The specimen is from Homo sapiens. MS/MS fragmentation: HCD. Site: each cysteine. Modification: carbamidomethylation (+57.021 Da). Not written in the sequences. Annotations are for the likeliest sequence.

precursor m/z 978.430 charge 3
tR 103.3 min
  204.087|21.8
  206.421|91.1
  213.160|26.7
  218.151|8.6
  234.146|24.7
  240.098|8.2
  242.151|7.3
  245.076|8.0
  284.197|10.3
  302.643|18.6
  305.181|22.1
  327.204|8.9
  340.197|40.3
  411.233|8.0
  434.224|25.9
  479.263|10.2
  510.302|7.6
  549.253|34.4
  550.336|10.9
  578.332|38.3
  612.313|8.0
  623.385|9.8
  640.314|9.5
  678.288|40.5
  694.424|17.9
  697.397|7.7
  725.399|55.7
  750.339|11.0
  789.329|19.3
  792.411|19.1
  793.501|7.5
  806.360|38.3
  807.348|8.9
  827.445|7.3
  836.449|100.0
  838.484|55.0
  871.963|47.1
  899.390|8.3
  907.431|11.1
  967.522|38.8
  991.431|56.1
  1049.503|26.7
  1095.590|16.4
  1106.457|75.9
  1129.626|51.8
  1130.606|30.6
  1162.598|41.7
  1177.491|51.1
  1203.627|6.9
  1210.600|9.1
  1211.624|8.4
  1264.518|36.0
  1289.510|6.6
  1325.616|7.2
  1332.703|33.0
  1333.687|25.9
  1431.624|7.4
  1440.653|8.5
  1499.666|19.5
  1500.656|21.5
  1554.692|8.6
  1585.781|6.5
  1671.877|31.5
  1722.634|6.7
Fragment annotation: 234.146 is y2 +SK, 305.181 is y3 +A, 434.224 is y4 +E, 549.253 is y5 +D, 678.288 is y6 +E, 806.360 is y7 +Q, 991.431 is y9 +GQ, 1106.457 is y10 +D, 1177.491 is y11 +A, 1264.518 is y12 +S, 479.263 is b4, 578.332 is b5 +V, 725.399 is b6 +F, 838.484 is b7 +I, 967.522 is b8 +E, 1095.590 is b9 +Q, 1210.600 is b10 +D, 1325.616 is b11 +D, 1440.653 is b12 +D, 1554.692 is b13 +N, 789.329 is y7-NH3, 550.336 is a5, 697.397 is a6, 245.076 is int. ED
Match: ILDHVFIEQDDDNNSADGQQEDEASK picked at isotope +1 (80%)
Measured neutral mass: 2932.268 Da (M+1 peak)